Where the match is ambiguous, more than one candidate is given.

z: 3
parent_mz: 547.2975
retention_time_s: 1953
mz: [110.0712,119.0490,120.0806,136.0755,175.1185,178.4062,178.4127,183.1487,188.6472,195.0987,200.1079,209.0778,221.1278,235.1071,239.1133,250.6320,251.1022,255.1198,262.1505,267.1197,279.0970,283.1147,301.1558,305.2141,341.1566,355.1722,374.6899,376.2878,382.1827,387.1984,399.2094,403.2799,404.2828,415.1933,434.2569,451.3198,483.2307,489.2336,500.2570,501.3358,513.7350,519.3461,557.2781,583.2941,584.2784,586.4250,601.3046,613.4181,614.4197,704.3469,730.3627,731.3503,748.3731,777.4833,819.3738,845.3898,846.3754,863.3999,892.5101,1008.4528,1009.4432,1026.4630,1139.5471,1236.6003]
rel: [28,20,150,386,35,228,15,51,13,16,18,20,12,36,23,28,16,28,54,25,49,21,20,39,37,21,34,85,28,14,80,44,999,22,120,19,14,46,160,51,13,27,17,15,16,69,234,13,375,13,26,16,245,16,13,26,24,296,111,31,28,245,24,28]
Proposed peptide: (tmtpro)-VPIYDFTTHSR
Probability: 99%
Mods: a TMTpro tag on the N-terminus; Share of listed intensity explained: 83%; Backbone bonds with an ion: 10 of 10; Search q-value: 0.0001; Protein's organism: Homo sapiens; Measured neutral mass: 1638.871 Da; Residues whose order the peaks leave open: none
Peak labels: 175.1185 y1, 262.1505 y2, 399.2094 y3, 200.1079 y3(2+), 500.2570 y4, 250.6320 y4(2+), 601.3046 y5, 301.1558 y5(2+), 748.3731 y6, 374.6899 y6(2+), 863.3999 y7, 1026.4630 y8, 513.7350 y8(2+), 1139.5471 y9, 1236.6003 y10, 404.2828 b1, 501.3358 b2, 614.4197 b3, 777.4833 b4, 892.5101 b5, 382.1827 y3-17, 483.2307 y4-17, 583.2941 y5-18, 584.2784 y5-17, 730.3627 y6-18, 731.3503 y6-17, 845.3898 y7-18, 846.3754 y7-17, 1008.4528 y8-18, 1009.4432 y8-17, 376.2878 a1, 586.4250 a3, 239.1133 internal TH, 251.1022 internal YD-28, 279.0970 internal YD, 489.2336 internal PIYD, 110.0712 H immonium, 120.0806 F immonium, 136.0755 Y immonium, 305.2141 tag ion

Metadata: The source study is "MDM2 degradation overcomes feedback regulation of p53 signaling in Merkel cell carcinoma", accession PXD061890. Origin (species): Homo sapiens. Digestion enzyme: trypsin. Setup: Orbitrap Fusion Lumos, HCD.